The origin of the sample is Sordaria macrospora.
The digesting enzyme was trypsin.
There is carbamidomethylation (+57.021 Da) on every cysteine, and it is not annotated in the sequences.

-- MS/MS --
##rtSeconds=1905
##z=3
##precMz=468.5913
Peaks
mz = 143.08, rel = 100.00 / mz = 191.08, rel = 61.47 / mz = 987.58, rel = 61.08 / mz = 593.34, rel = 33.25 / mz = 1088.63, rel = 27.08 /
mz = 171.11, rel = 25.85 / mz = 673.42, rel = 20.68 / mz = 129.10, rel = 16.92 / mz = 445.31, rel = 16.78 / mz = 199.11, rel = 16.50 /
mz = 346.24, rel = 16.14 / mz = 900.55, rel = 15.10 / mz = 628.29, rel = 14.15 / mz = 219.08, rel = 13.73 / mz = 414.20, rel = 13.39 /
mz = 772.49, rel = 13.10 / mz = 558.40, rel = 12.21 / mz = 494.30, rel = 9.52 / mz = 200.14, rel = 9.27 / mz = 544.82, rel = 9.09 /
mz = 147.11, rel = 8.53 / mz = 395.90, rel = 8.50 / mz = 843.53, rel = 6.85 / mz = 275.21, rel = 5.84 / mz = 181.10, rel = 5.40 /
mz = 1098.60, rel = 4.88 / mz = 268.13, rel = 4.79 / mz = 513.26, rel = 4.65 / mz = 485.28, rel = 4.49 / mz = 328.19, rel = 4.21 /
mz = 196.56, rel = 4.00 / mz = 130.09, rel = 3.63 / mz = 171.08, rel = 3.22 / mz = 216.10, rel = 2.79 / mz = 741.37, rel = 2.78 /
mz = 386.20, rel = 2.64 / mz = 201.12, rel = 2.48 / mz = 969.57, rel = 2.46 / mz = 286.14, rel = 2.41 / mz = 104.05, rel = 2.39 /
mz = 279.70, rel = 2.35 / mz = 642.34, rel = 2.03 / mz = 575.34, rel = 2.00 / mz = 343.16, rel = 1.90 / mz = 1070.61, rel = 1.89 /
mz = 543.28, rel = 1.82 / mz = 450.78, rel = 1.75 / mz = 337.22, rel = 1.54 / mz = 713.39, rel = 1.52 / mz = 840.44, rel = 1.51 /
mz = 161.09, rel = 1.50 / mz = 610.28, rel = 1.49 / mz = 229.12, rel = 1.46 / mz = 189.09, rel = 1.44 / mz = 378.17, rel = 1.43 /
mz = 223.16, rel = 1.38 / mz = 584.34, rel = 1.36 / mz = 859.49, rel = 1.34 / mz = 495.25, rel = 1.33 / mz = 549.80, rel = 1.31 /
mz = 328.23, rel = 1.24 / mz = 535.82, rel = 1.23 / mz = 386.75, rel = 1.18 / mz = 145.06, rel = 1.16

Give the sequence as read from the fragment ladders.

In neutral form, the 3+ precursor at m/z 468.5913 has a mass of 1402.752 Da.

y-ion ladder, read starting at the C-terminus, from H2O plus a proton (19.018):
y1 147.11: +128.09 = K
y2 275.21: +128.10 = K
y3 346.24: +71.03 = A
y4 445.31: +99.07 = V
y5 558.40: +113.09 = L/I
y6 673.42: +115.02 = D
y7 772.49: +99.07 = V
y8 843.53: +71.04 = A
y9 900.55: +57.02 = G
y10 987.58: +87.03 = S
y11 1088.63: +101.05 = T
Taking the last y ion from MH+ leaves 315.13 = a gap that may be E + W (this step gives no order)

These singly charged ions give only part of the sequence: [gap 315.13]TSGAVDLVAKK. Leu and Ile weigh the same, so both are written L.

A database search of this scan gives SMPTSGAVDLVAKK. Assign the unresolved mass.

SMP weighs 315.125, for the gap of 315.13.
Peptide mass: 1402.749 Da (calculated).

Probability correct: 0.99
Marked peaks: 147.11 is y1; 275.21 is y2; 346.24 is y3; 445.31 is y4; 223.16 is y4++; 558.40 is y5; 279.70 is y5++; 673.42 is y6; 337.22 is y6++; 772.49 is y7; 386.75 is y7++; 843.53 is y8; 900.55 is y9; 450.78 is y9++; 987.58 is y10; 494.30 is y10++; 1088.63 is y11; 544.82 is y11++; 593.34 is y12++; 395.90 is y12+++; 219.08 is b2; 129.10 is y1-H2O; 130.09 is y1-NH3; 969.57 is y10-H2O; 1070.61 is y11-H2O; 535.82 is y11-H2O++; 584.34 is y12-H2O++; 191.08 is a2; 145.06 is internal SG; 161.09 is internal TS-CO; 171.08 is internal TS-H2O; 171.11 is internal AV; 181.10 is internal PT-H2O; 189.09 is internal TS; 199.11 is internal PT; 200.14 is internal AK; 201.12 is internal DL-CO; 216.10 is internal SGA; 229.12 is internal DL; 268.13 is internal PTS-H2O; 286.14 is internal PTS; 328.19 is internal VDL; 343.16 is internal PTSG; 414.20 is internal PTSGA; 513.26 is internal PTSGAV; 104.05 is imm(M)